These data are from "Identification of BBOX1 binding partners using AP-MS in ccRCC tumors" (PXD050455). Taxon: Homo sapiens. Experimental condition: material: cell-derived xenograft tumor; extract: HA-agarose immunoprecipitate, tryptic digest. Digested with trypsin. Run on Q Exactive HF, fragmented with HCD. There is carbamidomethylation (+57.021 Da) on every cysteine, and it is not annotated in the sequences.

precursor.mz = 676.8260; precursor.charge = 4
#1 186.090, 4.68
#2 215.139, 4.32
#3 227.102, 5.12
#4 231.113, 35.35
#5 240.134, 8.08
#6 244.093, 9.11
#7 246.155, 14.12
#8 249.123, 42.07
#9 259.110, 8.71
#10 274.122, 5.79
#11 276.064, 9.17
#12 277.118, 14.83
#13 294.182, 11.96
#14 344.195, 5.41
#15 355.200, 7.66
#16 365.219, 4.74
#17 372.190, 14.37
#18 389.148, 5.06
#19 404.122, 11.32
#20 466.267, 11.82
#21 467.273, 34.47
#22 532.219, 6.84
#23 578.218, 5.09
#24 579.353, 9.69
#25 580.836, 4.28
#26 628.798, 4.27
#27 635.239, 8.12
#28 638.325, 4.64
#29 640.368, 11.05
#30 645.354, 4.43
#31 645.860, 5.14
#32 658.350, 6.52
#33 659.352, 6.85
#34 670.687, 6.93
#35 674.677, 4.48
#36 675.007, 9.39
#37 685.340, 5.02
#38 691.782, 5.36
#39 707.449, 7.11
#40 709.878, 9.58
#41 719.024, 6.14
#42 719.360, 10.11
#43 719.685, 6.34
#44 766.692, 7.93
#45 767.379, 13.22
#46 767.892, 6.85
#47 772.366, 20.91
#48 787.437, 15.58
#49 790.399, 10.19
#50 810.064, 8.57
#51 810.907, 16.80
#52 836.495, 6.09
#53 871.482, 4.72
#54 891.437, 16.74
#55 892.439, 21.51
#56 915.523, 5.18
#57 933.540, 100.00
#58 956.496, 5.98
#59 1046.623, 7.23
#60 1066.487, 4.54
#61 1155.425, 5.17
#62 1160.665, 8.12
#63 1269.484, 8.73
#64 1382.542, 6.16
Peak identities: y2 +FK = 294.182, y3 +A = 365.219, y4 +T = 466.267, y5 +L = 579.353, y6 +K = 707.449, y7 +E = 836.495, y8 +P = 933.540, y8^2+ = 467.273, y9 +L = 1046.623, y10 +N = 1160.665, y10^2+ = 580.836, y11^2+ +E = 645.354, y12^2+ +E = 709.878, y14^2+ +SD = 810.907, y15^2+ +Y = 892.439, y16^2+ +K = 956.496, y18^3+ +DQ = 719.024, y19^3+ +C = 772.366, y20^3+ +L = 810.064, b2 +EF = 277.118, y8-H2O = 915.523, b2-H2O = 259.110, b3-H2O = 372.190, b4-H2O = 532.219, a2 = 249.123, int(LT) = 215.139, int(PE) = 227.102, int(DQ) = 244.093, int(LC) = 274.122, int(CD) = 276.064, int(PEK) = 355.200, int(LCD) = 389.148, int(CDQ) = 404.122, int(PEKLTA) = 640.368, y11^2+ isotope = 645.860, y18^3+ isotope = 719.360
Potential peptides:
  EFLCDQKYSDEENLPEKLTAFK | very high, 99%
Mods: only the fixed ones
Chemical formula: C120H182N28O41S
Calculated mass: 2703.2738 Da
Mass error: +0.4 ppm
Cleavages seen: 17 of 21
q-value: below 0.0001
Order not fixed by the main ion series: E1-F2, D5-Q6, S9-D10, F21-K22